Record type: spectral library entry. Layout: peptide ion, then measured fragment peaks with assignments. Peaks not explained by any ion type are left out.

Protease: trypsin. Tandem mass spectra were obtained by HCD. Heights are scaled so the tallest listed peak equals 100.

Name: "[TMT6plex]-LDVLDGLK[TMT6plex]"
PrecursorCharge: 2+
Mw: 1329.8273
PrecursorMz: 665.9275
msms:
  230.172: 100  # intact tag
  315.262: 12  # a1
  343.257: 17  # b1
  376.279: 33  # y1
  458.286: 68  # b2
  489.365: 4  # y2
  529.362: 6  # a3
  546.387: 46  # y3
  557.354: 18  # b3
  661.414: 14  # y4
  670.439: 10  # b4
  774.501: 11  # y5
  785.468: 30  # b5
  842.491: 10  # b6
  873.567: 10  # y6
  988.594: 9  # y7
ID confidence: 99%

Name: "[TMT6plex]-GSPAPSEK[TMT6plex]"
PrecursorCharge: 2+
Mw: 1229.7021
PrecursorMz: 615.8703
msms:
  230.175: 100  # intact tag
  259.201: 12  # a1
  287.196: 38  # b1
  346.235: 55  # a2
  356.220: 8  # b2-18
  374.231: 71  # b2
  376.283: 34  # y1
  505.327: 13  # y2
  514.329: 26  # a4
  542.324: 44  # b4
  592.363: 11  # y3
  606.865: 17  # parent-18^2
  689.416: 76  # y4
  760.453: 12  # y5
  855.455: 11  # b7
  857.509: 38  # y6
  944.542: 10  # y7
ID confidence: 90%

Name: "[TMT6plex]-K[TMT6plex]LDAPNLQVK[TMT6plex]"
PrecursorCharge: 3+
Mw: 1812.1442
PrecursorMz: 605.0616
msms:
  212.105: 7  # int PN
  230.173: 21  # intact tag
  294.220: 5  # b1^2
  325.190: 3  # int PNL
  350.764: 3  # b2^2
  376.280: 31  # y1
  408.277: 100  # b3^2
  443.797: 23  # b4^2
  464.300: 6  # y6^2
  475.350: 27  # y2
  492.323: 10  # b5^2
  549.346: 30  # b6^2
  586.383: 7  # y3-17
  587.439: 4  # b1
  599.058: 4  # parent-18^3
  599.388: 21  # parent-17^3
  603.410: 19  # y3
  669.917: 13  # b8^2
  716.494: 9  # y4
  719.453: 5  # b9^2
  815.548: 17  # b3
  886.584: 8  # b4
  927.594: 9  # y6
  998.631: 14  # y7
  1097.685: 4  # b6
ID confidence: 99%